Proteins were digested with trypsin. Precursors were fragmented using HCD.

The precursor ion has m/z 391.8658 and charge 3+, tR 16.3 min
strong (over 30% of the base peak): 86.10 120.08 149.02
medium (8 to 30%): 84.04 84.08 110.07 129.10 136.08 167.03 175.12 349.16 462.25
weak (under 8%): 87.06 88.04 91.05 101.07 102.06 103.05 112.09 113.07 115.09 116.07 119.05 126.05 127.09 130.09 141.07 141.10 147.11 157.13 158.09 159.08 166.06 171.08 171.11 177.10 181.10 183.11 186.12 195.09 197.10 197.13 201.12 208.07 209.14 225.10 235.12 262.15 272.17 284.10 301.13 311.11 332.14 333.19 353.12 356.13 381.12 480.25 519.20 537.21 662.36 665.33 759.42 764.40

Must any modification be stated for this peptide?
Modified: yes (propionamide on C8).

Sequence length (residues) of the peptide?
Peptide length = 9 residues.

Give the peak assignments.
86.10 = immonium L/I; 110.07 = immonium H; 175.12 = y1; 136.08 = immonium Y; 349.16 = y2; 462.25 = y3; 87.06 = a1; 158.09 = y1-17; 112.09 = immonium R-17; 759.42 = y6; 332.14 = y2-17

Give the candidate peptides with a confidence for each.
NYHPTVIC(pam)R (strong, 90%)

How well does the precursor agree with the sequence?
Error in ppm: -0.4 (calculated m/z 391.8660).

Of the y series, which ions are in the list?
y1, y2, y3 and y6.

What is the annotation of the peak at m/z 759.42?
Peak m/z 759.42 -> y6: the last 6 residues (PTVICR), charge 1+.